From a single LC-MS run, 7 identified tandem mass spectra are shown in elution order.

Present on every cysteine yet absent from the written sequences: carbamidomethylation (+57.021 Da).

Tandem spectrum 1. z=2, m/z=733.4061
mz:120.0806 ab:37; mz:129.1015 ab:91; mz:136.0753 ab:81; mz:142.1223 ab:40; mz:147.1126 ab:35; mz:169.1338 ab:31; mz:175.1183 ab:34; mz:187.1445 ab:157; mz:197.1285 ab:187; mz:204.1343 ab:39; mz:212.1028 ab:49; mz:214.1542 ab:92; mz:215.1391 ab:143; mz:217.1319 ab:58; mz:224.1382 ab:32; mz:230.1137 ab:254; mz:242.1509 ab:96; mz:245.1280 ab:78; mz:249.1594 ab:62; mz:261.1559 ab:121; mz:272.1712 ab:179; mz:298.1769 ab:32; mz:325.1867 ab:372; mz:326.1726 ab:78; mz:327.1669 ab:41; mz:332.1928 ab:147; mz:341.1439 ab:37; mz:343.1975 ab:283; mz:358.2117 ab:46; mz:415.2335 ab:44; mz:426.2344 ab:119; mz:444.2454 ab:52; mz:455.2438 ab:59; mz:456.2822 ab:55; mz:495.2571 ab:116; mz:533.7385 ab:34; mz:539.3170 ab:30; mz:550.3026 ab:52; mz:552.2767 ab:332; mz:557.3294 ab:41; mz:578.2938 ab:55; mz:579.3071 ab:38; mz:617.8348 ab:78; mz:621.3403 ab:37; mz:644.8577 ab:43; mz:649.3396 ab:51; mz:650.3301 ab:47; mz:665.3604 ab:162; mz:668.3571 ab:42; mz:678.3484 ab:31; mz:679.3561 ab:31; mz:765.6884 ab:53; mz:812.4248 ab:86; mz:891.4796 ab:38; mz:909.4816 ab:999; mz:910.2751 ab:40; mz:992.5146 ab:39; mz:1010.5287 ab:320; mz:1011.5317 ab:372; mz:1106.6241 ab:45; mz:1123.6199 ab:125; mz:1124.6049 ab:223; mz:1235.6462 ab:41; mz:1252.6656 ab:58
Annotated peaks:
- y9, 909.4816
- y10 iso1, 1011.5317
- b3-18, 325.1867
- y6, 552.2767
- y10, 1010.5287
- b3, 343.1975
- int. TQ, 230.1137
- b2-18, 197.1285
- y7, 665.3604
- a2, 187.1445
- y4, 332.1928
- b2, 215.1391
- y11, 1123.6199
- y3, 261.1559
- y5, 495.2571
- int. QL, 242.1509
- int. QL-28, 214.1542
- y1-18, 129.1015
- y8, 812.4248
- Imm-Y, 136.0753
- b3-17, 326.1726
- int. PF, 245.1280
- y9^2+, 455.2438
- int. PF-28, 217.1319
- b4, 456.2822
- int. PFIGY, 578.2938
- int. TQLT, 444.2454
- int. TQ-18, 212.1028
- int. PFI, 358.2117
- int. PFIG, 415.2335
- y13-17^2+, 668.3571
- b5, 557.3294
- y10-18, 992.5146
- y2, 204.1343
- Imm-F, 120.0806
- y1, 147.1126
- b5-18, 539.3170
ID: ITQLTPFIGYAGGK [confident]
Error: -0.0 ppm; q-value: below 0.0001; Residues the ladder does not order: I1-T2

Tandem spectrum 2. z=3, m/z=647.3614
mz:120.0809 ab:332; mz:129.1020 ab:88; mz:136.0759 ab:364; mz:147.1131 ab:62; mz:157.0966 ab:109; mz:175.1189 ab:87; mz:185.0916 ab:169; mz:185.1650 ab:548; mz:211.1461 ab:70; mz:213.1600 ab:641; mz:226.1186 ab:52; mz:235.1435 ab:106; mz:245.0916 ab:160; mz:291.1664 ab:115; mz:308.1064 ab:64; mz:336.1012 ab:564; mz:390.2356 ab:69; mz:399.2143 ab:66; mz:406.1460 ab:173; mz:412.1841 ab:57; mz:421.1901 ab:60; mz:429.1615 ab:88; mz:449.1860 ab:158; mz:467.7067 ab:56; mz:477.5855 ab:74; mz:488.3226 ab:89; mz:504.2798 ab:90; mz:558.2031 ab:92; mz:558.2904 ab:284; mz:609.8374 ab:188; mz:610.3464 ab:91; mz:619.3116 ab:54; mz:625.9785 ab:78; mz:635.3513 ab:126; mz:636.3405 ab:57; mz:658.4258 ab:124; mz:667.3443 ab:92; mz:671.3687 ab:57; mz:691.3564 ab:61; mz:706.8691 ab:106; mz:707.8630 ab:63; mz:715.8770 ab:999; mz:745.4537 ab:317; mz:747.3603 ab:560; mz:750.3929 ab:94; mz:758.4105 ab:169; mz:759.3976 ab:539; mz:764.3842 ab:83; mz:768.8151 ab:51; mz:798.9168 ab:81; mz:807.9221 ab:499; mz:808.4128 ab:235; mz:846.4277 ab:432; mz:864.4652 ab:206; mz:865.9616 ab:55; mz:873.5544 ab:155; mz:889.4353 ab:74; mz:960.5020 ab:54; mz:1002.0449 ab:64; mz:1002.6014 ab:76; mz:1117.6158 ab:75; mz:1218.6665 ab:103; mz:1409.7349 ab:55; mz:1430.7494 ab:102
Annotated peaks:
- y13^2+, 715.8770
- b2, 213.1600
- a2, 185.1650
- y14^2+, 759.3976
- y15^2+, 807.9221
- y7, 745.4537
- y16^2+, 864.4652
- y11^2+, 609.8374
- int. PS, 185.0916
- y8, 873.5544
- y6, 658.4258
- int. PS-28, 157.0966
- y13-18^2+, 706.8691
- y11, 1218.6665
- y13, 1430.7494
- y14-18^2+, 750.3929
- y12^2+, 667.3443
- int. PDTDE, 558.2031
- y4, 488.3226
- int. PDTD, 429.1615
- y1, 175.1189
- y15-18^2+, 798.9168
- y9, 1002.6014
- y10, 1117.6158
- int. LP, 211.1461
ID: LVLPSPDTDEKSGLSLLR [confident]
Error: -0.1 ppm; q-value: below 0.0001; Residues the ladder does not order: L1-V2, G13-L14, S15-L17

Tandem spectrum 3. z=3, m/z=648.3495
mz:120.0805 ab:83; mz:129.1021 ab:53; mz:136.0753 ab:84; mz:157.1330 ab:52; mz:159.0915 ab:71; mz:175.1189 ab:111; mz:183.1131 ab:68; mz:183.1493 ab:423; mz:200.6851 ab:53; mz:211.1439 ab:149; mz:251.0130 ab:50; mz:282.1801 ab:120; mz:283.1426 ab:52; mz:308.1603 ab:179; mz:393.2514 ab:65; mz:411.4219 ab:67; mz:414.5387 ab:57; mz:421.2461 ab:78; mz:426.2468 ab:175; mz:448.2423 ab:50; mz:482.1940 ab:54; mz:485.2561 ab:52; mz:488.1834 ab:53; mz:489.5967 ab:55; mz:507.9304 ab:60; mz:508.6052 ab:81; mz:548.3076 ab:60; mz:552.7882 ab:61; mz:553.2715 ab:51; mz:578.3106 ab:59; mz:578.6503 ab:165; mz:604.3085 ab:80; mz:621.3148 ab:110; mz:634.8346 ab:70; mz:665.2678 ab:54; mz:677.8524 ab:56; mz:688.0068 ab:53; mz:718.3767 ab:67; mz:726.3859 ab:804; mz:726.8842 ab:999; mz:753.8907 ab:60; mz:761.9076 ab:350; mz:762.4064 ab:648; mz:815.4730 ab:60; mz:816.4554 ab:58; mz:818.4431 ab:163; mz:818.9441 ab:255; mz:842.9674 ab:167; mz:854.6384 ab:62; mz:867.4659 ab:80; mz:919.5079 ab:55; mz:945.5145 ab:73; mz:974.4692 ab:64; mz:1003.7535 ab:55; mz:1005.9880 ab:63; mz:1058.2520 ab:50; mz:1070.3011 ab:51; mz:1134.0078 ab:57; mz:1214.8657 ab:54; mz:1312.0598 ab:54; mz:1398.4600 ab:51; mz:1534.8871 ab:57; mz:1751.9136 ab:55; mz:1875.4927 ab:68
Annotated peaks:
- y12^2+ iso1, 726.8842
- y12^2+, 726.3859
- y13^2+, 761.9076
- y14^2+ iso1, 818.9441
- b3, 308.1603
- y14^2+, 818.4431
- int. PIA, 282.1801
- y1, 175.1189
- y10^2+, 621.3148
- b4, 421.2461
- a2, 183.1131
- a4, 393.2514
- y8-17, 974.4692
- y9^2+, 552.7882
- y11^2+, 677.8524
- b16-17, 1751.9136
ID: [-17.0265]-QVPIAPLHLSLEDRSER [fairly confident]
Error: -0.3 ppm; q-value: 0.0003; Residues the ladder does not order: Q1-P3, L9-E16

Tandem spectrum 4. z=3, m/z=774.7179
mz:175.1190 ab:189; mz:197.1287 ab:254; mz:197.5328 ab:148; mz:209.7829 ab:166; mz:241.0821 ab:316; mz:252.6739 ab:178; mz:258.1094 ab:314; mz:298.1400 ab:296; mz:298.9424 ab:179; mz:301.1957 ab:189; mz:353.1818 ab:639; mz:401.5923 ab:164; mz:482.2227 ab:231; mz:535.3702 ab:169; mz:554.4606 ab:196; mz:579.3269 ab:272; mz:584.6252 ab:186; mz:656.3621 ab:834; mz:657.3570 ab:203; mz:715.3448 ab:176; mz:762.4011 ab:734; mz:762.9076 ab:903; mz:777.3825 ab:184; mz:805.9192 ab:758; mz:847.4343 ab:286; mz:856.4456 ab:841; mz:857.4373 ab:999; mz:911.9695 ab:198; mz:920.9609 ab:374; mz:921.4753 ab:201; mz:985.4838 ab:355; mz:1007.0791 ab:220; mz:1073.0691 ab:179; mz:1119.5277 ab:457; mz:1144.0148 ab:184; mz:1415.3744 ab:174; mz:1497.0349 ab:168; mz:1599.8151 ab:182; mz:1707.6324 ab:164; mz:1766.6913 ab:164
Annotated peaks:
- y14^2+ iso1, 762.9076
- y16^2+, 856.4456
- y12^2+, 656.3621
- y15^2+, 805.9192
- y14^2+, 762.4011
- b3, 353.1818
- y17^2+, 920.9609
- y18^2+, 985.4838
- int. QE, 258.1094
- y16-18^2+, 847.4343
- a2, 197.1287
- b4, 482.2227
- y1, 175.1190
ID: [-17.0265]-QLQEETSPDGIMTEALPPARR [fairly confident]
Error: -0.1 ppm; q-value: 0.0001; Residues the ladder does not order: Q1-Q3, P8-D9, G10-R20

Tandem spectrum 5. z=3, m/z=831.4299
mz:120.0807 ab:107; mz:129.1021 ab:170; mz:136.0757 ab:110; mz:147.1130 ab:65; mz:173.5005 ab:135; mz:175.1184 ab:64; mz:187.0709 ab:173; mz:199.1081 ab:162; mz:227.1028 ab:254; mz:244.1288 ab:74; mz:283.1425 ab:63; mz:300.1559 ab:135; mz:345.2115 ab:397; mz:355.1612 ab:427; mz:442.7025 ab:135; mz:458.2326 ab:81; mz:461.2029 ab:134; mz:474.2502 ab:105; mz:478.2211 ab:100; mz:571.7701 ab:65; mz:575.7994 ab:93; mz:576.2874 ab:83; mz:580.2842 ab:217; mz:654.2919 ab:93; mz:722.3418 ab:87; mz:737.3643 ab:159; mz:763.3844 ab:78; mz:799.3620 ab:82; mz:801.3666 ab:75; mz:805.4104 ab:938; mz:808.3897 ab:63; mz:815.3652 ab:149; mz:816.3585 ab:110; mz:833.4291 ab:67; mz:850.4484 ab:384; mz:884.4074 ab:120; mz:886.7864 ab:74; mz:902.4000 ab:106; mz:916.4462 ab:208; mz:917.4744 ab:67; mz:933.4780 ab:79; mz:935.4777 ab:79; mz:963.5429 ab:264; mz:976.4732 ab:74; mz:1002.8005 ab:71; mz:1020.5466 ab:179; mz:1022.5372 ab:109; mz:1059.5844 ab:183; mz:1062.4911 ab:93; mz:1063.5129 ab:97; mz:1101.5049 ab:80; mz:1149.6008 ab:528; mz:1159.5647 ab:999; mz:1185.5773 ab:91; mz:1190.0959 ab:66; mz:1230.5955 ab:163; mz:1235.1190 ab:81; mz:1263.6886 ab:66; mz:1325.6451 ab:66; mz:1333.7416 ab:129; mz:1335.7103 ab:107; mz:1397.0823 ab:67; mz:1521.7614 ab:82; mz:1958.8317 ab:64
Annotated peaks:
- y10, 1159.5647
- y7, 805.4104
- b10, 1149.6008
- int. PEQ, 355.1612
- y3, 345.2115
- b7, 850.4484
- b8, 963.5429
- int. PE, 227.1028
- y10^2+, 580.2842
- y8-17, 916.4462
- b9, 1020.5466
- int. GE, 187.0709
- y1-18, 129.1021
- y11, 1230.5955
- int. PT, 199.1081
- b6, 737.3643
- int. IGE, 300.1559
- int. PSFE, 461.2029
- b12, 1333.7416
- Imm-Y, 136.0757
- Imm-F, 120.0807
- y4, 474.2502
- y9, 1062.4911
- y8-18^2+, 458.2326
- y8, 933.4780
- b7-17, 833.4291
- y10-17^2+, 571.7701
- y1, 147.1130
ID: KYMNSLLIGELAPEQPSFEPTK [confident]
Error: +0.4 ppm; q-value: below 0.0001; Residues the ladder does not order: K1-L6, P16-F18, P20-T21

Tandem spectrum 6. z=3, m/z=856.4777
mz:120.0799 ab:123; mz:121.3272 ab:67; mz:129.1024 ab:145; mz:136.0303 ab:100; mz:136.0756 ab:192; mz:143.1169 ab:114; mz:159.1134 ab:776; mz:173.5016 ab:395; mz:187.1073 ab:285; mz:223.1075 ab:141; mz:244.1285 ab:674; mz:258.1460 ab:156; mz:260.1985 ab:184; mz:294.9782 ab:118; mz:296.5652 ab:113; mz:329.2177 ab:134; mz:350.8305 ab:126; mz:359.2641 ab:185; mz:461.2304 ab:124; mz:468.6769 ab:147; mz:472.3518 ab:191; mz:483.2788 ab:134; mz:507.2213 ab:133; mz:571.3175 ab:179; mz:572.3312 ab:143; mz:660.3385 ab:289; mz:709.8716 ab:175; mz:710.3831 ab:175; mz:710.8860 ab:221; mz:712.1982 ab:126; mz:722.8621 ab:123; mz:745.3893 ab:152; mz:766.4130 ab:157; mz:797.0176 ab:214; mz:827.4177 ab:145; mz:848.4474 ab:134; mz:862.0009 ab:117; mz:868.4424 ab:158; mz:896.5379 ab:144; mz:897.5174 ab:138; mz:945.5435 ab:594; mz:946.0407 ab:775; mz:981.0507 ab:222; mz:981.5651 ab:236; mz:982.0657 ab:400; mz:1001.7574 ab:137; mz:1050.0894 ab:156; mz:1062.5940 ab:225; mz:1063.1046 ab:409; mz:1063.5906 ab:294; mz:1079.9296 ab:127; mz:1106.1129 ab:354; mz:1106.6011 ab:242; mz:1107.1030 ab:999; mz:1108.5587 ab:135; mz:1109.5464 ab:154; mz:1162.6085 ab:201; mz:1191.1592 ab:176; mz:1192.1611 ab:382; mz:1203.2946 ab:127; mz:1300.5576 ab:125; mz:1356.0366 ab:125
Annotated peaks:
- a2, 159.1134
- y18^2+ iso1, 946.0407
- b3, 244.1285
- y18^2+, 945.5435
- y20^2+ iso1, 1063.1046
- y21^2+, 1106.1129
- b7-18, 660.3385
- b2, 187.1073
- y20^2+, 1062.5940
- y19^2+, 981.0507
- Imm-Y, 136.0756
- y4, 472.3518
- y3, 359.2641
- y2, 260.1985
- y23^2+, 1191.1592
- int. GLS, 258.1460
- y1-18, 129.1024
ID: SVGLSYAPALLGRPSSDNPNVLVLK [fairly confident]
Error: -0.2 ppm; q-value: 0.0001; Residues the ladder does not order: S1-V2, P8-V21, L24-K25

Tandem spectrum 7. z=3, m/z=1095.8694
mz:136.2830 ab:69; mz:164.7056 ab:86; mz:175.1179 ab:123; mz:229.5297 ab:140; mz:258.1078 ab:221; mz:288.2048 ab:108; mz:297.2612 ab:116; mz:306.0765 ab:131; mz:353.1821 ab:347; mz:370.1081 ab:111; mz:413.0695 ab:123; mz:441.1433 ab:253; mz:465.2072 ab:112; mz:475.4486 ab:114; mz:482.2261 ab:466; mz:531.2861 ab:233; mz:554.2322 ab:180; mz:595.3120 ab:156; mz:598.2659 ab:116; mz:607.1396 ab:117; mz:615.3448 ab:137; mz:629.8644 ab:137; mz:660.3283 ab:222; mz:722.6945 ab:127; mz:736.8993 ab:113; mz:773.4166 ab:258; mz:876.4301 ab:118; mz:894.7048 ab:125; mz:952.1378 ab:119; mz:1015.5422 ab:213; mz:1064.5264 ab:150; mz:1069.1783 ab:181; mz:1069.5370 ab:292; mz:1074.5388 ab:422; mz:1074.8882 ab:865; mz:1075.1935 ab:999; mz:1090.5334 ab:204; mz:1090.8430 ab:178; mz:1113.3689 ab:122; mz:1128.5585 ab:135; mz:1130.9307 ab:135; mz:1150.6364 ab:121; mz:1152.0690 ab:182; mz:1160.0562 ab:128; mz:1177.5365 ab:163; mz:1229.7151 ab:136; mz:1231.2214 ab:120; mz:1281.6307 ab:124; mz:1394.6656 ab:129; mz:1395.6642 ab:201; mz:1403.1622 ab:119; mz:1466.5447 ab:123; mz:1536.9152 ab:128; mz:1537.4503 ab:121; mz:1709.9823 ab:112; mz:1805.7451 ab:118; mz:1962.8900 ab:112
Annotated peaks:
- b4, 482.2261
- precursor-64^3+, 1074.5388
- b3, 353.1821
- y6, 773.4166
- y4, 531.2861
- y5, 660.3283
- y8, 1015.5422
- b12, 1395.6642
- b5, 595.3120
- y10^2+, 615.3448
- y20^2+, 1160.0562
- y22^2+, 1281.6307
- y1, 175.1179
- y12^2+, 736.8993
- b4-17, 465.2072
- y2, 288.2048
ID: [-17.0265]-QLQELEDKQNADISAM[+15.9949]QDTINKLENELR [confident]
Error: +1.0 ppm; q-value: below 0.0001; Residues the ladder does not order: Q1-Q3, D7-K8, Q9-D12, I13-M16, Q17-D18, T19-I20, N21-K22, N25-E26

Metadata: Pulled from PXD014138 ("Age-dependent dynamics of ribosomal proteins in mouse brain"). Sample organism: Mus musculus. Experimental condition: strain: CD-1 IGS. The digesting enzyme was trypsin. Run on Orbitrap Fusion.